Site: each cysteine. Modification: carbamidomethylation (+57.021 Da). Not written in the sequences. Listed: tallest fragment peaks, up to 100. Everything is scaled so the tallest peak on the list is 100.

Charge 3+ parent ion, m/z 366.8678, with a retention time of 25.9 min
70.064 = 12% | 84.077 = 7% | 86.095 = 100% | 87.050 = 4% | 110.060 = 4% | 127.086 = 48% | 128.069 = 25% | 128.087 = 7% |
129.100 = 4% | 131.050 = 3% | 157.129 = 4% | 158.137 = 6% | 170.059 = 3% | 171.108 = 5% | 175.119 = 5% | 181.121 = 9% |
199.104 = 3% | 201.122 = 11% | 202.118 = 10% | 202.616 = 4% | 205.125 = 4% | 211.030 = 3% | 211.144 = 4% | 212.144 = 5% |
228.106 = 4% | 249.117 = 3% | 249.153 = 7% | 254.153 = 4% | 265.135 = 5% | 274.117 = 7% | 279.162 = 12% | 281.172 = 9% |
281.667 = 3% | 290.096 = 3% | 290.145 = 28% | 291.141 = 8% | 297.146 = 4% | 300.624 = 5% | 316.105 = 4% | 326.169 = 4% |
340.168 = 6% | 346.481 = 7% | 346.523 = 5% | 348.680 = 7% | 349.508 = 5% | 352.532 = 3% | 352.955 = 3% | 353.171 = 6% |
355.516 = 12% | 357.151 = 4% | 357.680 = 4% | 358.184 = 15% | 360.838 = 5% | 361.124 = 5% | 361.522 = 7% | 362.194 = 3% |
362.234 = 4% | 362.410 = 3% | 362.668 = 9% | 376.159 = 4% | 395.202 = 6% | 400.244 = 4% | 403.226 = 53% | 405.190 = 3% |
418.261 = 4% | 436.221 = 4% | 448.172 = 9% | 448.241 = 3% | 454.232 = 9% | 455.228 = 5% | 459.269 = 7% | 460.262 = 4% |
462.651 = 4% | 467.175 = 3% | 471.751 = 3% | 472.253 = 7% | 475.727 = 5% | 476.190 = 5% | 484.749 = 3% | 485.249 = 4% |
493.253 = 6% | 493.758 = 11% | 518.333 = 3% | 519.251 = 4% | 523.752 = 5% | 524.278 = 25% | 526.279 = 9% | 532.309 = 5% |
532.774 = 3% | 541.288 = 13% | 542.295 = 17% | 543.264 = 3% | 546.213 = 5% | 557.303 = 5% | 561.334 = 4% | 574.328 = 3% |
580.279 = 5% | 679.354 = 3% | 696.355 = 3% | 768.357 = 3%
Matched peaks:
m/z 175.119: y_1 +R
m/z 290.145: y_2 +D
m/z 403.226: y_3 +I
m/z 202.118: y_3++
m/z 574.328: y_4 +K(+43.01)
m/z 493.253: y_8++
m/z 211.144: b_2 +LP
m/z 454.232: b_4 +EN
m/z 557.303: y_4-NH3
m/z 436.221: b_4-H2O
m/z 70.064: imm. P
m/z 86.095: imm. L/I
Top hit: LPENAK(+43.01)IDR (0.90)
Mods: carbamylation on K6 | Elemental formula: C46H79N15O16 | Error: -1.2 ppm | Matched intensity: 30% | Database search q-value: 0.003 | Protein match: SHSP domain-containing protein (L484_006034, W9QP55)

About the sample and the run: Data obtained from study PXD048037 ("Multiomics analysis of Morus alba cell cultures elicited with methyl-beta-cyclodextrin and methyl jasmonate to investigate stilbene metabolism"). Organism of origin: Morus alba. Recorded for this sample: material: suspension culture cells; extract: total protein, phenol extraction, tryptic digest. Protein cleavage by trypsin. Mass spectrometer 6550 iFunnel Q-TOF LC/MS, fragmentation CID.